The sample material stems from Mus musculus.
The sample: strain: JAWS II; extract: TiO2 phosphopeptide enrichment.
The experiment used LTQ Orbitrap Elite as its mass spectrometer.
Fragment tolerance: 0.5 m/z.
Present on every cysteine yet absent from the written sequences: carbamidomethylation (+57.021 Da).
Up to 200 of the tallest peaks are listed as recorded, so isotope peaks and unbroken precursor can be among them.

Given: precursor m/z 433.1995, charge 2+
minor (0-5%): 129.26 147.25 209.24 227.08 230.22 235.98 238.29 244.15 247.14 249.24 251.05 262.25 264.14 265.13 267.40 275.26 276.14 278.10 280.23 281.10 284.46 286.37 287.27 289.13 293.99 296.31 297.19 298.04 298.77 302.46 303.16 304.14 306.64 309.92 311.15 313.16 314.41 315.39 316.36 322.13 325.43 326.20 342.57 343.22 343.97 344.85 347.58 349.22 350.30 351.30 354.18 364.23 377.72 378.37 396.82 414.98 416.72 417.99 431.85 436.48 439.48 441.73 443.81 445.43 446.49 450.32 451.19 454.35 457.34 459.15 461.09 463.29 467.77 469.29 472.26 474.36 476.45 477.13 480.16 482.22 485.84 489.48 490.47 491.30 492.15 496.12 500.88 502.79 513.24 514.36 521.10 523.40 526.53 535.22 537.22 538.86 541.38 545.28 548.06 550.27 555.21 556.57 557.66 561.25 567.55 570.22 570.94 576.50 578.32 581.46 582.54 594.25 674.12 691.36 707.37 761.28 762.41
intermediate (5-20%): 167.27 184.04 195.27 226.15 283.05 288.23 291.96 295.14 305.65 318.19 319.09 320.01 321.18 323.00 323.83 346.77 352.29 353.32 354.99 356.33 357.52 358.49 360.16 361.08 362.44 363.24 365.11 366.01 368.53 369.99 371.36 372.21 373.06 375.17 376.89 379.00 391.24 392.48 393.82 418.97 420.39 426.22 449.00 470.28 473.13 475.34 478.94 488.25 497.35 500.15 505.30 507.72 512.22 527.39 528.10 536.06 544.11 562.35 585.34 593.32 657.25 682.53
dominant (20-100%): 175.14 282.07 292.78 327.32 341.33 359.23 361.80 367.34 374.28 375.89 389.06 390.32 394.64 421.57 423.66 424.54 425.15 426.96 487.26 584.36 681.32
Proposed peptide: NS[+79.9663]PQALR
Conf.: almost certain, 99%
Mods: phosphorylation on S2 | Chemical formula: C32H57N12O14P | Calculated monoisotopic mass: 864.3855 Da | Precursor error: -1.2 ppm | Share of listed intensity explained: 24% | Bonds covered: 5 of 6 | Protein match: Serine/threonine-protein kinase TAO1 (Taok1, Q5F2E8) | Position in protein: 964-970 | Observed mass: 864.384 Da
Interpreted peaks: [(175.14, "y(1)"), (184.04, "b(2)-H3PO4"), (281.10, "b(3)-H3PO4"), (282.07, "b(2)"), (288.23, "y(2)"), (292.78, "y(5)^2"), (327.32, "y(6)-H3PO4^2"), (359.23, "y(3)"), (360.16, "y(3) 13C"), (470.28, "y(4)-NH3"), (487.26, "y(4)"), (488.25, "y(4) 13C"), (584.36, "y(5)"), (585.34, "y(5) 13C"), (593.32, "b(6)-H3PO4"), (594.25, "b(6)-H3PO4 13C")]